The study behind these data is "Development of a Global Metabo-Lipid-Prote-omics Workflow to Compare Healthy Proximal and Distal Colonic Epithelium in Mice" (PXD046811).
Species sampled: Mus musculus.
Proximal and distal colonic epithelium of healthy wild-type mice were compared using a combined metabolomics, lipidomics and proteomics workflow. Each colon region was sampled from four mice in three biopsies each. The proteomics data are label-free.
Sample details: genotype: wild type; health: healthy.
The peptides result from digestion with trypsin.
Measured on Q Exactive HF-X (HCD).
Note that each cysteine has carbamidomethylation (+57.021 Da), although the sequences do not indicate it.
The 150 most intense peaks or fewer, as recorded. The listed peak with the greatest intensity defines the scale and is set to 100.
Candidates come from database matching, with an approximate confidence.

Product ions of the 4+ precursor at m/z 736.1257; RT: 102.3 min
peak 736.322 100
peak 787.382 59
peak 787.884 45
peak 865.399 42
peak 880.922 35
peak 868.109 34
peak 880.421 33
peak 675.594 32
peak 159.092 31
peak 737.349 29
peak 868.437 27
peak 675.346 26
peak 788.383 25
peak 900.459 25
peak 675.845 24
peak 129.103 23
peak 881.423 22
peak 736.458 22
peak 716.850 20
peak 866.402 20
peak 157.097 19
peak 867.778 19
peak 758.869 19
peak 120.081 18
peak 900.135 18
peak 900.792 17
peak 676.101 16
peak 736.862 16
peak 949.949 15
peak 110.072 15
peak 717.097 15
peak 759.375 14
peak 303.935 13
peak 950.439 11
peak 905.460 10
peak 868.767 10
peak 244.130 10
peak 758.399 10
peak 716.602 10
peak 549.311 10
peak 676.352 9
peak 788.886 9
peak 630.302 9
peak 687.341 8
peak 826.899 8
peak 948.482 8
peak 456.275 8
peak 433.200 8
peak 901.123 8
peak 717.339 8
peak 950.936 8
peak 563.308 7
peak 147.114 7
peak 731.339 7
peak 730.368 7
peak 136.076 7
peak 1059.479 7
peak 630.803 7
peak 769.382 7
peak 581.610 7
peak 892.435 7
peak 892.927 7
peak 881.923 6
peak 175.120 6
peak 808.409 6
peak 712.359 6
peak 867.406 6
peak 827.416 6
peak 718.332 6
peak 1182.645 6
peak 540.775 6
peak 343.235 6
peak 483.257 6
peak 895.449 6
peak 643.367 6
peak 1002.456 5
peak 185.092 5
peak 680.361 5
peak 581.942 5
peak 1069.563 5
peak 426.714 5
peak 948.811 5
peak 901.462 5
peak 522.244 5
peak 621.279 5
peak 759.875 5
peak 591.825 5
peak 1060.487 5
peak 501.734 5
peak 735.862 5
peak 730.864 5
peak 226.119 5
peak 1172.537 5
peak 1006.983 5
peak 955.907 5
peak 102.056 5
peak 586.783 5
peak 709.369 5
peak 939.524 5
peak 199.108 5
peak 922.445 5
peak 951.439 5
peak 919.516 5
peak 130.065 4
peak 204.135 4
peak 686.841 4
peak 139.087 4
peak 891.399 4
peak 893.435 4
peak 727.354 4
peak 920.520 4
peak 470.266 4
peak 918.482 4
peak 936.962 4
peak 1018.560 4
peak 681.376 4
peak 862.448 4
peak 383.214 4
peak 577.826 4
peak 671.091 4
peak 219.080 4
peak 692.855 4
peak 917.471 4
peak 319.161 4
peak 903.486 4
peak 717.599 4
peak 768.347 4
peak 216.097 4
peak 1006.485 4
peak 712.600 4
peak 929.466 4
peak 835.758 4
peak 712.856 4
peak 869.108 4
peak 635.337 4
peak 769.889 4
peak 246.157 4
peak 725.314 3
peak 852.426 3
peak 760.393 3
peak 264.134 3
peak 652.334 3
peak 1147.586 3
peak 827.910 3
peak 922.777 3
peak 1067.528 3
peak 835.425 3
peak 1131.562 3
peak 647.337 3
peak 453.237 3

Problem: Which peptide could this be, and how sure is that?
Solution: VGSPPLEKFNIWGGSLSLGHPFGATGCR
How sure: secure

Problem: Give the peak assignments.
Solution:
y1+ +R	175.120
y6+	621.279
y7+ +F	768.347
y8+ +P	865.399
y8++	433.200
y9+ +H	1002.456
y9++	501.734
y10+ +G	1059.479
y11++ +L	586.783
y12++ +S	630.302
y13++ +L	686.841
y14++ +S	730.368
y15++ +G	758.869
y16++ +G	787.382
y17++ +W	880.421
y18++ +I	936.962
y20++ +FN	1067.528
y21++ +K	1131.562
y23+++ +LE	835.425
y24+++ +P	867.778
y25+++ +P	900.135
y25++++	675.346
b2+ +VG	157.097
b3+ +S	244.130
b7+	680.361
b10+ +KFN	1069.563
b11+ +I	1182.645
b11++	591.825
b2-H2O+	139.087
b3-H2O+	226.119
a2+	129.103
int. SP	185.092
E immonium	102.056
H immonium	110.072
F immonium	120.081
W immonium	159.092
y12++ isotope	630.803
y25++++ isotope	675.594
y25++++ 2nd isotope	675.845
y25++++ 3rd isotope	676.101
y14++ isotope	730.864
y15++ isotope	759.375
y15++ 2nd isotope	759.875
y16++ isotope	787.884
y16++ 2nd isotope	788.383
y16++ 3rd isotope	788.886
y23+++ isotope	835.758
y8+ isotope	866.402
y8+ 2nd isotope	867.406
y24+++ isotope	868.109
y24+++ 2nd isotope	868.437
y24+++ 3rd isotope	868.767
y17++ isotope	880.922
y17++ 2nd isotope	881.423
y17++ 3rd isotope	881.923
y10+ isotope	1060.487